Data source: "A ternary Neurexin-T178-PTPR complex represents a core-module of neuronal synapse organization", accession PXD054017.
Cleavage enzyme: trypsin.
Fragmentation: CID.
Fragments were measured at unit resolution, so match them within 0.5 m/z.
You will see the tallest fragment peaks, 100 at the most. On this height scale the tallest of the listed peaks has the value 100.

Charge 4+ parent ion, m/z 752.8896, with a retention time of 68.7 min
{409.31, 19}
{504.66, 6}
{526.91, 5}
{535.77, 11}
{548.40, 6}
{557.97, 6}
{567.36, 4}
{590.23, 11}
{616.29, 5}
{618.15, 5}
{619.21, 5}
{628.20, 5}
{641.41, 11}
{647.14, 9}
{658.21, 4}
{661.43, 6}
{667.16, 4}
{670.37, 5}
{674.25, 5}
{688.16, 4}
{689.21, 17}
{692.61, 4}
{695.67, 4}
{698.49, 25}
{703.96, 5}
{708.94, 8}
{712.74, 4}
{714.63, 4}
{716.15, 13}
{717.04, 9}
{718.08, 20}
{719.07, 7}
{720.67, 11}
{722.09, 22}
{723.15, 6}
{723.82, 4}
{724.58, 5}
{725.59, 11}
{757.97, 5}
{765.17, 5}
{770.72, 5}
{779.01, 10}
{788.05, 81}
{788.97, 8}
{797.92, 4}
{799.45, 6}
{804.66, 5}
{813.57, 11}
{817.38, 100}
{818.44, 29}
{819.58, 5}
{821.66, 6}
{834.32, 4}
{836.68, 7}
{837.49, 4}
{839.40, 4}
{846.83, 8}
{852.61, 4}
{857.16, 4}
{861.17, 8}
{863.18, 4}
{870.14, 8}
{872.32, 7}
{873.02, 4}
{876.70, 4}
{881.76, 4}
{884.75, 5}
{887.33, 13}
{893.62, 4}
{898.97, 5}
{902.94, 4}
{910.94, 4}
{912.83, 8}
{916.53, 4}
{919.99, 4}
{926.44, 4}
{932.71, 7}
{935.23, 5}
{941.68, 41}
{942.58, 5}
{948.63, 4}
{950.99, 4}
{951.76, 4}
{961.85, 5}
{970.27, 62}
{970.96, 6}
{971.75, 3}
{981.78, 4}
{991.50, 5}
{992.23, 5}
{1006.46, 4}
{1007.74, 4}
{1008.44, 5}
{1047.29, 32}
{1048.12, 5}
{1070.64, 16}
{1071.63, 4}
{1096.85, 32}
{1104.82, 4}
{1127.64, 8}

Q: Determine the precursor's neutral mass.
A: Using (m/z − 1.00728) × 4, the mass is 3007.529 Da.

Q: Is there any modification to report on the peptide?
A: Yes, as follows: oxidation on M1.

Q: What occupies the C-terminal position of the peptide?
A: Arginine, i.e. R.

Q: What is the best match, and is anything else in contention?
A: M[+15.9949]NHRDPLQPLLENPPLGPGVPTAFEPR
Chance of being right: 0.99

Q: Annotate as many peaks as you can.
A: 548.40 (y4), 720.67 (y6 +TA), 817.38 (y7 +P), 409.31 (y7²⁺), 916.53 (y8 +V), 1070.64 (y10 +PG), 535.77 (y10²⁺), 1127.64 (y11 +G), 718.08 (y14²⁺ +PPL), 670.37 (b5), 1008.44 (b8 +PLQ), 788.05 (b13²⁺), 941.68 (b16²⁺ +PPL), 970.27 (b17²⁺ +G), 647.14 (b17³⁺), 1047.29 (b19²⁺ +PG), 698.49 (b19³⁺), 1096.85 (b20²⁺ +V), 779.01 (b13-H2O²⁺), 818.44 (y7 M+1), 1071.63 (y10 M+1)

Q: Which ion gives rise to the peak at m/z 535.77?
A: What appears at m/z 535.77 is y10²⁺, namely the last 10 residues (PGVPTAFEPR), charge 2+.

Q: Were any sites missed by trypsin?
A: 1: after R4.